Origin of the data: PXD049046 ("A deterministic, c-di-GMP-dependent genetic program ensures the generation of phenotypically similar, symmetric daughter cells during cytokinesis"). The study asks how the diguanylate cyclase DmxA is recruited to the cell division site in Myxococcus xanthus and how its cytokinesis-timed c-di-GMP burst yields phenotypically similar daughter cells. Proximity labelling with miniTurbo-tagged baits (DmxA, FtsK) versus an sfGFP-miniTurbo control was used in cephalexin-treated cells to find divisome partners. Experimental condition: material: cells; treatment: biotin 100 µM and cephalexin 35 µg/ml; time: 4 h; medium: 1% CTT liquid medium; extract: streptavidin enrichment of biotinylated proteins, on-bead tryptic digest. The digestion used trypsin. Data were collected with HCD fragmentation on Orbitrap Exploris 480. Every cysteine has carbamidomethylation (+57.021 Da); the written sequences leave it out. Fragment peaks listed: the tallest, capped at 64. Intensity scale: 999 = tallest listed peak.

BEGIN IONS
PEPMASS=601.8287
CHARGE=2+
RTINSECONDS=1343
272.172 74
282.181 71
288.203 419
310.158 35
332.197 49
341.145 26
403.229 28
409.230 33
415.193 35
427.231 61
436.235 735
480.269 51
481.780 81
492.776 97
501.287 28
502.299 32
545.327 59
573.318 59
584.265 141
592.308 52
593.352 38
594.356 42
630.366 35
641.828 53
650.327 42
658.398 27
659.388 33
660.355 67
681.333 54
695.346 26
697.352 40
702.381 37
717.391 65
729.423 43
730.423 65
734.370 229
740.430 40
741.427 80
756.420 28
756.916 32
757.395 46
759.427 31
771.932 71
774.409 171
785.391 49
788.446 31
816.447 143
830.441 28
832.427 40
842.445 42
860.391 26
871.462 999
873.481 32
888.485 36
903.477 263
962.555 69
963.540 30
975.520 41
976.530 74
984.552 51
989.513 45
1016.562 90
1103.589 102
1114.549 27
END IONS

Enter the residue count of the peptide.
It contains 11 residues.

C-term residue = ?
Arginine, i.e. R.

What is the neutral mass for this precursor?
Take the m/z, subtract 1.00728, multiply what remains by 2, and you get 1201.643 Da.

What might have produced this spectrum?
  AFLPGSQVDIR [99%]

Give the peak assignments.
mz,ion
288.203,y2
332.197,b3
403.229,y3
427.231,y8-H2O++
436.235,y8++
492.776,y9++
502.299,y4
584.265,internal PGSQVD
717.391,y6
774.409,y7
871.462,y8
984.552,y9

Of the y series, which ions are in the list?
y2, y3, y4, y6, y7, y8 and y9.

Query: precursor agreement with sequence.
A theoretical m/z of 601.8300 puts the error at -2.2 ppm.

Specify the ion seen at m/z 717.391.
That peak, m/z 717.391, is y6: the last 6 residues (SQVDIR), charge 1+.

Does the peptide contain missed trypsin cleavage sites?
Missed cleavages: none.